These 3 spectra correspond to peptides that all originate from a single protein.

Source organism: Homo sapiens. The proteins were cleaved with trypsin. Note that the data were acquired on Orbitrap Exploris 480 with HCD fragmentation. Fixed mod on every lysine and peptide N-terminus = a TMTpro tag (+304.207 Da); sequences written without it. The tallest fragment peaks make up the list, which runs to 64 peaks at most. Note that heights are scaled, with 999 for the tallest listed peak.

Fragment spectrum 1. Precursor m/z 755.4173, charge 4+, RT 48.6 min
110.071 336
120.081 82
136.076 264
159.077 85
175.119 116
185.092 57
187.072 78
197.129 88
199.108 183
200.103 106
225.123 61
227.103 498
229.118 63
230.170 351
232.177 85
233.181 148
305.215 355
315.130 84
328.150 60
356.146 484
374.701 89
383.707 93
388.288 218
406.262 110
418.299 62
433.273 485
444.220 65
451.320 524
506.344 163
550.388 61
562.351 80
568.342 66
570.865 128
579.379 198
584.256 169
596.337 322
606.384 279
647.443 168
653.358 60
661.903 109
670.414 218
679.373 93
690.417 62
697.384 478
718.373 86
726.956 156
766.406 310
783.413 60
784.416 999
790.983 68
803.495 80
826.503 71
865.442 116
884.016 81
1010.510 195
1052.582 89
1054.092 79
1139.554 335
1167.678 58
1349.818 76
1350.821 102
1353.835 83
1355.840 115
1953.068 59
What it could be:
* QYTSPEEIDAQLQAEKQK	very strong, 99%
Peak assignments: 784.416 b4; 451.320 y1; 227.103 internal-PE; 433.273 b1; 356.146 internal-PEE; 697.384 b3; 305.215 whole tag; 1139.554 b7; 596.337 b2; 766.406 b4-H2O; 606.384 y5^2+; 136.076 immonium Y; 670.414 y6^2+; 579.379 y2; 1010.510 b6; 199.108 internal-PE-CO; 584.256 internal-PEEID; 506.344 y3^2+; 726.956 y7^2+; 570.865 y4^2+; 661.903 y6-NH3^2+; 200.103 internal-AQ; 679.373 b3-H2O; 159.077 internal-DA-CO; 315.130 internal-DAQ; 884.016 y10^2+; 562.351 y2-NH3; 187.072 internal-DA; 826.503 y9^2+; 790.983 y8^2+; 568.342 a2; 229.118 internal-ID; 185.092 internal-SP

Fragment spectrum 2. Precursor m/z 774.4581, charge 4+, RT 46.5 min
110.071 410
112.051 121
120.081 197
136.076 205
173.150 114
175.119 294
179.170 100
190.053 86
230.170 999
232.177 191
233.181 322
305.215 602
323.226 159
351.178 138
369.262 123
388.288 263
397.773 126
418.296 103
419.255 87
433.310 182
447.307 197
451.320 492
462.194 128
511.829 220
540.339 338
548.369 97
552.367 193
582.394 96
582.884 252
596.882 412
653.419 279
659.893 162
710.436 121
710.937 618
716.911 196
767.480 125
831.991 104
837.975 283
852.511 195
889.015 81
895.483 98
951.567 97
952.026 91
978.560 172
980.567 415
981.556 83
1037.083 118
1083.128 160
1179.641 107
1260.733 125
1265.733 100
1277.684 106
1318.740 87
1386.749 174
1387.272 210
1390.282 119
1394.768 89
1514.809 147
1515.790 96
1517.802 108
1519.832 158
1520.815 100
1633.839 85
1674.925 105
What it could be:
* KGVEGLIDIENPNRVAQTTK	very strong, 99%
Peak assignments: 710.937 b8^2+; 305.215 whole tag; 451.320 y1; 596.882 b6^2+; 540.339 b5^2+; 837.975 y12^2+; 653.419 y3; 511.829 b4^2+; 447.307 b3^2+; 716.911 y10^2+; 852.511 y5; 552.367 y2; 433.310 y1-H2O; 659.893 y9^2+; 397.773 b2^2+; 767.480 b9^2+; 369.262 b1^2+; 1037.083 y16^2+; 1179.641 y19^2+; 1674.925 y12; 831.991 b10^2+; 895.483 y13^2+; 951.567 y6; 952.026 y14^2+; 889.015 b11^2+

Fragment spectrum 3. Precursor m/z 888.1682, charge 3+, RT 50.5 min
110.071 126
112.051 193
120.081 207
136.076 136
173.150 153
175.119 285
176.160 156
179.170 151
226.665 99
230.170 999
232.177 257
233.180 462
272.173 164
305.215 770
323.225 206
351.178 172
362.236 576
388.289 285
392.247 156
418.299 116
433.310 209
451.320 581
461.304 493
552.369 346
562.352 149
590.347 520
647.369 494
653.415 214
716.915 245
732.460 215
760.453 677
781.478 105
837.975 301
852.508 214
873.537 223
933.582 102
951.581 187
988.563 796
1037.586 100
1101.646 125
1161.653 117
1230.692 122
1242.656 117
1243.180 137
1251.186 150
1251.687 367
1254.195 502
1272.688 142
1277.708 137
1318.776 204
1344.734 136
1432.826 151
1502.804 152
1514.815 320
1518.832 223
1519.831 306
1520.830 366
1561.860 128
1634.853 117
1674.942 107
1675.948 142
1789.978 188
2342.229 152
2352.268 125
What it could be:
* GVEGLIDIENPNRVAQTTK	very strong, 99%
Peak assignments: 988.563 b7; 305.215 whole tag; 760.453 b5; 451.320 y1; 362.236 b1; 590.347 b3; 647.369 b4; 461.304 b2; 552.369 y2; 837.975 y12^2+; 716.915 y10^2+; 873.537 b6; 732.460 a5; 653.415 y3; 852.508 y5; 433.310 a2; 1318.776 y9; 1789.978 y13; 951.581 y6; 1432.826 y10; 562.352 a3; 1675.948 y12 isotope; 1344.734 b10; 1561.860 y11; 1101.646 b8; 1230.692 b9; 1674.942 y12; 781.478 y4

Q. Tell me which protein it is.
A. 28 kDa heat- and acid-stable phosphoprotein (PDAP1, Q13442).

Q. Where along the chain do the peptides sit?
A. QYTSPEEIDAQLQAEKQK (16-33), KGVEGLIDIENPNRVAQTTK (75-94), GVEGLIDIENPNRVAQTTK (76-94).

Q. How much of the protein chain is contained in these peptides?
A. 38 of 181 residues covered (21%).